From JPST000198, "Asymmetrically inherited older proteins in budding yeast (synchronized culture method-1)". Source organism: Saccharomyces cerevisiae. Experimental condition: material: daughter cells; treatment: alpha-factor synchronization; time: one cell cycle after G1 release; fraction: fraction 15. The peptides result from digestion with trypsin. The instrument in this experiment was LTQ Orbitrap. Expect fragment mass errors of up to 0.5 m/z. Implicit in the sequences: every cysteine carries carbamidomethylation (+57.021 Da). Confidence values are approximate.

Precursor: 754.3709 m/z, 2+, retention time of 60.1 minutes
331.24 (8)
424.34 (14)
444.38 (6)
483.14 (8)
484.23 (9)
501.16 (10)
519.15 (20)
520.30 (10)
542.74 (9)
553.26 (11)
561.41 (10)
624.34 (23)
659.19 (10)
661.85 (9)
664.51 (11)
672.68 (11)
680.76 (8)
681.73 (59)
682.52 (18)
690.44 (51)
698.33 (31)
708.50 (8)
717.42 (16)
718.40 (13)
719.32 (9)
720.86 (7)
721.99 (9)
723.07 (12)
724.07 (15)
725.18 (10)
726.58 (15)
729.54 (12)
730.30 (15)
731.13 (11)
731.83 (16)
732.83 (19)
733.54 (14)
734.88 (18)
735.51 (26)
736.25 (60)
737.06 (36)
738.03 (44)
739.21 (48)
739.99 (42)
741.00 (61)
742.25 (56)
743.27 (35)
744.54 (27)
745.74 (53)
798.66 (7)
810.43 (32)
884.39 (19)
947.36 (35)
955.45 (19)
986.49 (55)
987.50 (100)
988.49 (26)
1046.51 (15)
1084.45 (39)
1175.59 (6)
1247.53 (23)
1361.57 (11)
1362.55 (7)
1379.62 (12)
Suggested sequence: KGFEVHWAEYNK (prob. 0.99)
Mods: none
Molecular formula: C71H98N18O19
Calculated monoisotopic mass: 1506.7256 Da
Intensity explained: 29%
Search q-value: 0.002
Protein: ATP-dependent 6-phosphofructokinase subunit alpha (PFK1, P16861)
Location: 953-964
Precursor neutral mass: 1506.727 Da
Order not fixed by the main ion series: none
Marked peaks: y3 (424.34); y4 (553.26); y5 (624.34); y6 (810.43); y7 (947.36); y8 (1046.51); y9 (1175.59); y10^2+ (661.85); y11 (1379.62); y11^2+ (690.44); b5 (561.41); b6 (698.33); b7 (884.39); b8 (955.45); b9 (1084.45); b9^2+ (542.74); b10 (1247.53); b11 (1361.57); b4-H2O (444.38); precursor-H2O^2+ (745.74)